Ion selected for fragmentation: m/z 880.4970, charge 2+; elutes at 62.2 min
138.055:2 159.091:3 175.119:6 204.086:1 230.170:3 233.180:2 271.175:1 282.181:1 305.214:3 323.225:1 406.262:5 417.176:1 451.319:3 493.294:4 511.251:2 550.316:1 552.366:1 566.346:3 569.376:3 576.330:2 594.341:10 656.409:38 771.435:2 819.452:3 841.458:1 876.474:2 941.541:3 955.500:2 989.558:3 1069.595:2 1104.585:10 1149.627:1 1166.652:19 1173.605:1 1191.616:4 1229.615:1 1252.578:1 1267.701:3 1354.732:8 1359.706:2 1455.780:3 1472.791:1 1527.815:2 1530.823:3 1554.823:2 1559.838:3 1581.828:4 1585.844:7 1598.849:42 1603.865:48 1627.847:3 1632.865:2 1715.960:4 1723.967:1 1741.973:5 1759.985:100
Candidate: [TMTpro]-TSTPQGLDSPALLR
P(correct): 0.99
Modified residues: a TMTpro tag on the N-terminus
Molecular formula: C70[13C]7H131N19[15N]2O25
Calculated monoisotopic mass: 1758.9801 Da
Precursor error: -0.3 ppm
Backbone bonds with an ion: 12 of 13
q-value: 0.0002
Source protein: DNA damage inducible 1 homolog 2 (Ddi2, A0A8I5Y0Y2)
Taxon: Rattus norvegicus
Peak labels: 175.119 y1+; 569.376 y5+; 656.409 y6+; 771.435 y7+; 941.541 y9+; 1069.595 y10+; 1166.652 y11+; 1267.701 y12+; 1354.732 y13+; 406.262 b1+; 493.294 b2+; 594.341 b3+; 819.452 b5+; 876.474 b6+; 989.558 b7+; 1104.585 b8+; 1191.616 b9+; 1359.706 b11+; 1472.791 b12+; 271.175 y2-NH3+; 1149.627 y11-NH3+; 576.330 b3-H2O+; 1173.605 b9-H2O+; 566.346 a3+; 1759.985 precursor+; 282.181 int(PAL); 511.251 int(PQGLD); 305.214 cleaved tag

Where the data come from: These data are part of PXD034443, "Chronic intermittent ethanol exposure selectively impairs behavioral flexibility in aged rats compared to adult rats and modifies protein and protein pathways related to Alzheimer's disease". The sample derives from Rattus norvegicus. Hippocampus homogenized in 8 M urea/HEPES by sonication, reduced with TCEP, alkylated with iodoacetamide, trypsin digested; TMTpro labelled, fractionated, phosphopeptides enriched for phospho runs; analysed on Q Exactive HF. Sample conditions: material: hippocampus; time: young adult (8 weeks old at start); tmt mix: ethanol gavage and water gavage rats; fraction: 24. Digestion was done with trypsin. The experiment used Q Exactive HF as its mass spectrometer.